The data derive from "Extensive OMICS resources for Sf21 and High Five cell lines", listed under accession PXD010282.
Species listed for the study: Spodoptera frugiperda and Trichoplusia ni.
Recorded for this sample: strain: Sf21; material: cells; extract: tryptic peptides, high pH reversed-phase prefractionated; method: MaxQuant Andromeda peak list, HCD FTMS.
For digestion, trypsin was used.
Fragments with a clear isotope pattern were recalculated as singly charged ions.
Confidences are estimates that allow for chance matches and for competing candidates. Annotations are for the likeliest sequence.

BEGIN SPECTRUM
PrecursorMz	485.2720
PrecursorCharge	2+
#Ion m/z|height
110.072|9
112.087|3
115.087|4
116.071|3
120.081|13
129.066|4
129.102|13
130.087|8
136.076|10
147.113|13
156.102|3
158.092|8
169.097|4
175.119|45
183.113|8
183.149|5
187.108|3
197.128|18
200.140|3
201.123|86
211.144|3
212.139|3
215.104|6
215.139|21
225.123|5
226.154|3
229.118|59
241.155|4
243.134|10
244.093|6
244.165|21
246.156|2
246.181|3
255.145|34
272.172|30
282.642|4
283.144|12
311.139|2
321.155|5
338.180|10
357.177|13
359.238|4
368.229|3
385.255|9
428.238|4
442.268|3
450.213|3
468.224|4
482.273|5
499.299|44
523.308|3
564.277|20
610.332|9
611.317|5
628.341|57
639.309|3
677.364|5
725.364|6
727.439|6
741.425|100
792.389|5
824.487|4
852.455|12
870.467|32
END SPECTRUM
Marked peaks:
175.12 y1
272.17 y2
385.26 y3
499.30 y4
628.34 y5
741.43 y6
870.47 y7
229.12 b2
158.09 y1-17
255.15 y2-17
368.23 y3-17
482.27 y4-17
610.33 y5-18
611.32 y5-17
852.46 y7-18
201.12 a2
183.15 internal LP-28
211.14 internal LP
215.14 internal EI-28
225.12 internal EI-18
243.13 internal EI
244.09 internal EN
357.18 internal IEN
112.09 immonium R-17
Sequences that fit:
- VEIENLPR [almost certain]
Modifications: none; Chemical formula: C42H72N12O14; Monoisotopic mass: 968.5291 Da; Mass error: +0.4 ppm; Matched intensity: 70%; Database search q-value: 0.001; Residues the ladder does not order: none